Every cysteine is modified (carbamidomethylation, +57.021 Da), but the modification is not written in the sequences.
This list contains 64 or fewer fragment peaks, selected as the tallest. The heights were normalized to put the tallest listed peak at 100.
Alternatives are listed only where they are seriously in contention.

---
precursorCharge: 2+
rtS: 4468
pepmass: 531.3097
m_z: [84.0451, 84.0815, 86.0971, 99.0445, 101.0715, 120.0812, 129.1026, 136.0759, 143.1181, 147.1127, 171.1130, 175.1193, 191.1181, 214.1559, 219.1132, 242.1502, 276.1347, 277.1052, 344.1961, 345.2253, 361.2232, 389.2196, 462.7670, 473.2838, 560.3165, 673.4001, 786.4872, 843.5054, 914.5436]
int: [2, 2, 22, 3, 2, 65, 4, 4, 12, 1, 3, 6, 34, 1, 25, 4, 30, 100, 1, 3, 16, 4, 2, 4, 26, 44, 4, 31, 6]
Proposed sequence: FAGILSQGLR 0.99
PTMs: none; Calculated monoisotopic mass: 1060.6029 Da; Mass error: +1.8 ppm; Intensity explained: 75%; Protein: Poly [ADP-ribose] polymerase 1 (PARP1, P09874); Observed mass: 1060.605 Da; Order not shown by the fragments: G8-L9
Ions assigned:
- 84.0451: Q-NH3 immonium
- 86.0971: L/I immonium
- 101.0715: Q immonium
- 120.0812: F immonium
- 143.1181: int. GI-CO
- 171.1130: int. GI
- 175.1193: y1
- 191.1181: a2
- 219.1132: b2
- 242.1502: int. AGI
- 276.1347: b3
- 345.2253: y3
- 361.2232: a4
- 389.2196: b4
- 473.2838: y4
- 560.3165: y5
- 673.4001: y6
- 786.4872: y7
- 843.5054: y8
- 914.5436: y9

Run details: The sample originates from Homo sapiens. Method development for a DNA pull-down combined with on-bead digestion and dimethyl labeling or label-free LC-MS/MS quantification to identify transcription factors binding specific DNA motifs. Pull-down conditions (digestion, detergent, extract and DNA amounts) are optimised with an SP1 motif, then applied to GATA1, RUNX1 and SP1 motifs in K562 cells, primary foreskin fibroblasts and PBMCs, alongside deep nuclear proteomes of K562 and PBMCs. Recorded for this sample: method: label-free. Which fragmentation method? HCD.